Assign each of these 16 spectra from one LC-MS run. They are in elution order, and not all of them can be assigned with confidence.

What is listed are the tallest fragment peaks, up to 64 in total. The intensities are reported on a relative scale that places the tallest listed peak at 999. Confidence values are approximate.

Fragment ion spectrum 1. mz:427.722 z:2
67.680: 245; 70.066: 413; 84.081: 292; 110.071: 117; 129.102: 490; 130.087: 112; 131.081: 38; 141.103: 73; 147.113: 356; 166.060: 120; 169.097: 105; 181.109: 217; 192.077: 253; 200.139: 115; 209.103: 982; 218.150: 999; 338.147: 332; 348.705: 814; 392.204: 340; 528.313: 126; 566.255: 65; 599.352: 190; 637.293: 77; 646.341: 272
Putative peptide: AHELADAK
Estimated probability: 0.99
Other candidates: none
Bond coverage: 5 of 7; Observed mass: 853.429 Da
Ion assignments:
147.113,y1
218.150,y2
646.341,y6
392.204,y7++
209.103,b2
338.147,b3
637.293,b6
129.102,y1-H2O
130.087,y1-NH3
200.139,y2-H2O
181.109,a2
84.081,imm. K-NH3
110.071,imm. H

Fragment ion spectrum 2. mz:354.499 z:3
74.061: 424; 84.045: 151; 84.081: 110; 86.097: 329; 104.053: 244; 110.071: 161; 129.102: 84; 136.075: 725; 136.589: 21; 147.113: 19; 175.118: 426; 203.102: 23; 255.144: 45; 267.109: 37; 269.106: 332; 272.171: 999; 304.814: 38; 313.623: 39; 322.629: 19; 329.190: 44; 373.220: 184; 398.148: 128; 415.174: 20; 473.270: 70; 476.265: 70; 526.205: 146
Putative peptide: MHEQYTPR
Estimated probability: 0.99
Other candidates: none
Bond coverage: 6 of 7; Observed mass: 1060.475 Da
Ion assignments:
175.118,y1
272.171,y2
136.589,y2++
373.220,y3
269.106,b2
398.148,b3
526.205,b4
255.144,y2-NH3
267.109,internal HE
74.061,imm. T
84.045,imm. E-H2O
104.053,imm. M
110.071,imm. H
136.075,imm. Y

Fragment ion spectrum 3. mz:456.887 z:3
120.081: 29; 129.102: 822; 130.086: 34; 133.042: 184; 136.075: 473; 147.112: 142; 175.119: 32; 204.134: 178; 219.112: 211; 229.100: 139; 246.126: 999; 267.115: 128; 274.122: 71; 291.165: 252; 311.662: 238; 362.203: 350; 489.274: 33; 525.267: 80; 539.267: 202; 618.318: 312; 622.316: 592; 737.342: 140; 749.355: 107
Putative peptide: C[+57.0215]LETKDPYASGK
Estimated probability: 0.99
Other candidates: none
Bond coverage: 8 of 11; Observed mass: 1367.639 Da
Ion assignments:
147.112,y1
204.134,y2
291.165,y3
362.203,y4
525.267,y5
622.316,y6
311.662,y6++
737.342,y7
274.122,b2
129.102,y1-H2O
130.086,y1-NH3
539.267,y10-H2O++
133.042,a1
246.126,a2
136.075,imm. Y

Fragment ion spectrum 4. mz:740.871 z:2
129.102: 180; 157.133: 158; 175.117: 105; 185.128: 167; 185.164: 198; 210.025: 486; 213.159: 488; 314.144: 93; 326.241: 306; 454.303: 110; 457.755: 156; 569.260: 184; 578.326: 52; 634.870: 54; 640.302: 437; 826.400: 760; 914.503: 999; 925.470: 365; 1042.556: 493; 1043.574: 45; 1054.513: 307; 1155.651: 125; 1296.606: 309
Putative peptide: IAGGGAEVSVAGSSYR
Estimated probability: 0.90
Other candidates: none
Bond coverage: 7 of 15; Observed mass: 1479.727 Da
Ion assignments:
175.117,y1
569.260,y5
640.302,y6
826.400,y8
925.470,y9
1054.513,y10
1296.606,y14
185.128,b2
157.133,a2

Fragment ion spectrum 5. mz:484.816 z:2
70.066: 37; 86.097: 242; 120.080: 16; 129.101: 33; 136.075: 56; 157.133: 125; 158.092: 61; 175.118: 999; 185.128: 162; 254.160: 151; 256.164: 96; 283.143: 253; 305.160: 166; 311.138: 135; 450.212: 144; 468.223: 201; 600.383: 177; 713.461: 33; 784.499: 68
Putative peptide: LAALGVAVVR
Estimated probability: 0.90
Other candidates: none
Bond coverage: 4 of 9; Observed mass: 967.617 Da
Ion assignments:
175.118,y1
600.383,y6
713.461,y7
784.499,y8
185.128,b2
256.164,b3
158.092,y1-NH3
157.133,a2
86.097,imm. L/I

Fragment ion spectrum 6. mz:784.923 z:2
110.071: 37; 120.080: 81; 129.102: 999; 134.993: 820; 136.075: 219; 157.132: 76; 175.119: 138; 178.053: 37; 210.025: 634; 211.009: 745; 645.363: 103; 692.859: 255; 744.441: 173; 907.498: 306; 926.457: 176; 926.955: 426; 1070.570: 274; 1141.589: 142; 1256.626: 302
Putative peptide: ALKDAYYVAIQSAR
Estimated probability: 0.99
Other candidates: none
Bond coverage: 8 of 13; Observed mass: 1567.831 Da
Ion assignments:
175.119,y1
645.363,y6
744.441,y7
907.498,y8
1070.570,y9
1141.589,y10
1256.626,y11
692.859,y12++
157.132,a2
136.075,imm. Y

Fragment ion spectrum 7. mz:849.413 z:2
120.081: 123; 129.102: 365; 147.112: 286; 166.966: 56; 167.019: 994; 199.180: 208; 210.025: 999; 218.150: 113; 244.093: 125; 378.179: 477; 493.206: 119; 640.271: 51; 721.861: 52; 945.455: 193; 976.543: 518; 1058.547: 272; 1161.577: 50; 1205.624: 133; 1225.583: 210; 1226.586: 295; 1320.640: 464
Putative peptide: SRTQLTEEIFDC[+57.0215]AK
Estimated probability: 0.99
Other candidates: none
Bond coverage: 7 of 13; Observed mass: 1696.811 Da
Ion assignments:
147.112,y1
218.150,y2
378.179,y3
493.206,y4
640.271,y5
1225.583,y10
945.455,b8
1058.547,b9
1205.624,b10
1320.640,b11
129.102,y1-H2O
120.081,imm. F
1226.586,y10 iso1

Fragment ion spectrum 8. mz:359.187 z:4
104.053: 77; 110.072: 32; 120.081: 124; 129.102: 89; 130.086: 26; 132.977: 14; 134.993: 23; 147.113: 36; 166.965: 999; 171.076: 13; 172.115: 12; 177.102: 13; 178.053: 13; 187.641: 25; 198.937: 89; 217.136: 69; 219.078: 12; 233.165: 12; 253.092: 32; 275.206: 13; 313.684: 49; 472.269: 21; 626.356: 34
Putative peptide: MLDMGFIHDVKK
Estimated probability: 0.90
Other candidates: none
Bond coverage: 5 of 11; Observed mass: 1432.719 Da
Ion assignments:
147.113,y1
275.206,y2
187.641,y3++
626.356,y5
313.684,y5++
472.269,y8++
129.102,y1-H2O
130.086,y1-NH3
217.136,a2
104.053,imm. M
110.072,imm. H
120.081,imm. F

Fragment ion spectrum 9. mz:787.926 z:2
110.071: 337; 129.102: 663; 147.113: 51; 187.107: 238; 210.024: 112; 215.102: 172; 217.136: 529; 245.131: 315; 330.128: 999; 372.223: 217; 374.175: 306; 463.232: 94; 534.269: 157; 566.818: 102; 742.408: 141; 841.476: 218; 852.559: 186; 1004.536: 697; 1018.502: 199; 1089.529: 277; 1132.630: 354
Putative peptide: DVDIKYVLQEGPAK
Estimated probability: 0.99
Other candidates: none
Bond coverage: 8 of 13; Observed mass: 1573.837 Da
Ion assignments:
147.113,y1
372.223,y4
742.408,y7
841.476,y8
1004.536,y9
1132.630,y10
566.818,y10++
215.102,b2
330.128,b3
129.102,y1-H2O
187.107,a2

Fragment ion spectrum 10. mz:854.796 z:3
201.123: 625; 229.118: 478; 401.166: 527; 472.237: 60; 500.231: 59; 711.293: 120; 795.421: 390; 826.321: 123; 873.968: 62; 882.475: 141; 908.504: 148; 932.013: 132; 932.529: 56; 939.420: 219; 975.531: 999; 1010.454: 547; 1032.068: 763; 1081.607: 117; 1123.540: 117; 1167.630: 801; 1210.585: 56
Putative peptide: VEGDVISVQSLKDANVINQHIQR
Estimated probability: 0.90
Other candidates: none
Bond coverage: 8 of 22; Observed mass: 2561.366 Da
Ion assignments:
795.421,y6
908.504,y7
882.475,y15++
932.013,y16++
975.531,y17++
1032.068,y18++
1081.607,y19++
1167.630,y21++
229.118,b2
401.166,b4
500.231,b5
873.968,y15-NH3++
201.123,a2
472.237,a5

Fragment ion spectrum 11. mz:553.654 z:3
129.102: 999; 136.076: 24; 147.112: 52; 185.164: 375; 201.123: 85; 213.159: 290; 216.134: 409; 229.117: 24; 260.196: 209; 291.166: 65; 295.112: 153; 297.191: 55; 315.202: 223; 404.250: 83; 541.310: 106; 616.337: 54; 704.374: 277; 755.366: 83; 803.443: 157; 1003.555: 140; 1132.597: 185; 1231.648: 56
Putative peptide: SKVIVESLVYHLSGK
Estimated probability: 0.99
Other candidates: none
Bond coverage: 11 of 14; Observed mass: 1657.940 Da
Ion assignments:
147.112,y1
291.166,y3
404.250,y4
541.310,y5
704.374,y6
803.443,y7
1003.555,y9
1132.597,y10
616.337,y11++
216.134,b2
315.202,b3
129.102,y1-H2O
297.191,b3-H2O
185.164,internal VI-CO
201.123,internal SL
213.159,internal VI
229.117,internal VE
136.076,imm. Y

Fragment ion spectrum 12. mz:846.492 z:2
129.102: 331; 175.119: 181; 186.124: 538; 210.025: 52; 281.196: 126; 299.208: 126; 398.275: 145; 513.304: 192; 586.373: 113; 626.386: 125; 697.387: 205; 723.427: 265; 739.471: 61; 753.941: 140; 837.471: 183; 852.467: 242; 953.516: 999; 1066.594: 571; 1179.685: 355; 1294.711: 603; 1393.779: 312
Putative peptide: GKIVDLLTEHAAAVVR
Estimated probability: 0.99
Other candidates: none
Bond coverage: 10 of 15; Observed mass: 1690.969 Da
Ion assignments:
175.119,y1
586.373,y6
723.427,y7
852.467,y8
953.516,y9
1066.594,y10
1179.685,y11
1294.711,y12
1393.779,y13
697.387,y13++
753.941,y14++
186.124,b2
299.208,b3
398.275,b4
513.304,b5
626.386,b6
739.471,b7
281.196,b3-H2O

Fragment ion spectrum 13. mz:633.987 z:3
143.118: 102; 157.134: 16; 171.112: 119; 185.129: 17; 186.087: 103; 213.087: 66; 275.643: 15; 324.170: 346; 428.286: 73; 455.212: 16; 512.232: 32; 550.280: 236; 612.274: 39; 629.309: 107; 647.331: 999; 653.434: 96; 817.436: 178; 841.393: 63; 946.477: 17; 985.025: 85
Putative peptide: IAANQMPDLEGLPPMFR
Estimated probability: 0.90
Other candidates: none
Bond coverage: 7 of 16; Observed mass: 1898.939 Da
Ion assignments:
550.280,y4
275.643,y4++
647.331,y5
324.170,y5++
817.436,y7
946.477,y8
185.129,b2
629.309,b6
841.393,b8
612.274,b6-NH3
157.134,a2
143.118,internal GL-CO
171.112,internal GL
186.087,internal AN
213.087,internal PD
455.212,internal PDLE
512.232,internal PDLEG

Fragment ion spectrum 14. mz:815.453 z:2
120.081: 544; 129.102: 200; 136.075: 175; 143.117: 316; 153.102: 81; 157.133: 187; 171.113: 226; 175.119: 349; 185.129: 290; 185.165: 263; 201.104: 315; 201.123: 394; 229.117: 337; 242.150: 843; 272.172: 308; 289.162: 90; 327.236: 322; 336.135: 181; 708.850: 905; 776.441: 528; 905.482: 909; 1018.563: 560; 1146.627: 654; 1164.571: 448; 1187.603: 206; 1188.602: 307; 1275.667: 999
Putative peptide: LAGIEQLEFNLINR
Estimated probability: 0.99
Other candidates: none
Bond coverage: 9 of 13; Observed mass: 1628.891 Da
Ion assignments:
175.119,y1
289.162,y2
776.441,y6
905.482,y7
1018.563,y8
1146.627,y9
1275.667,y10
185.129,b2
242.150,b3
157.133,a2
143.117,internal GI-CO
171.113,internal GI
120.081,imm. F

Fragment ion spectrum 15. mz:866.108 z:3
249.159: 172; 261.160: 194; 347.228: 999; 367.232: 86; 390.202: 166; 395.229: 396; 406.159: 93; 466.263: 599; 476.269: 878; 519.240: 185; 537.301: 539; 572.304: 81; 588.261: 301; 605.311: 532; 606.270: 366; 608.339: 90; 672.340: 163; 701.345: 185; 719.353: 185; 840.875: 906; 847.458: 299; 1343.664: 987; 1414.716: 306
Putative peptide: [-17.0265]-QAVIAAAAGADFIAPSAAMDGQVQAIR
Estimated probability: 0.60
Other candidates: none
Observed mass: 2595.302 Da
Ion assignments:
1343.664,y13
672.340,y13++
1414.716,y14
395.229,b4
466.263,b5
537.301,b6
608.339,b7
367.232,a4

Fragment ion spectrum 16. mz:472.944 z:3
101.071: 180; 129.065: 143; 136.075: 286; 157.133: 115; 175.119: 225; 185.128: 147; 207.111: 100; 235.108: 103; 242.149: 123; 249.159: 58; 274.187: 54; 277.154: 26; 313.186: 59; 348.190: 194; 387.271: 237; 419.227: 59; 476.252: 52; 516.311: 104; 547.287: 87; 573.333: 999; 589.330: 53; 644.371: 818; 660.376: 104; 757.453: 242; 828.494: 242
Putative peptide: GALAYLALAGELVR
Estimated probability: 0.99
Other candidates: none
Bond coverage: 12 of 13; Observed mass: 1415.810 Da
Ion assignments:
175.119,y1
274.187,y2
387.271,y3
516.311,y4
573.333,y5
644.371,y6
757.453,y7
828.494,y8
129.065,b2
242.149,b3
313.186,b4
476.252,b5
589.330,b6
660.376,b7
101.071,a2
157.133,internal AL-CO
185.128,internal AL
207.111,internal AY-CO
235.108,internal AY
249.159,internal YL-CO
277.154,internal YL
348.190,internal LAY
419.227,internal ALAY
136.075,imm. Y

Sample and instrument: The sample was taken from Pseudomonas putida KT2440. Conditions of this sample: strain: PaW85 (KT2440 isogenic); material: whole cells; genotype: wild type; medium: M9 glucose + casamino acids; time: mid-log phase. Peptides were produced with trypsin as the protease. Data were collected on LTQ Orbitrap XL.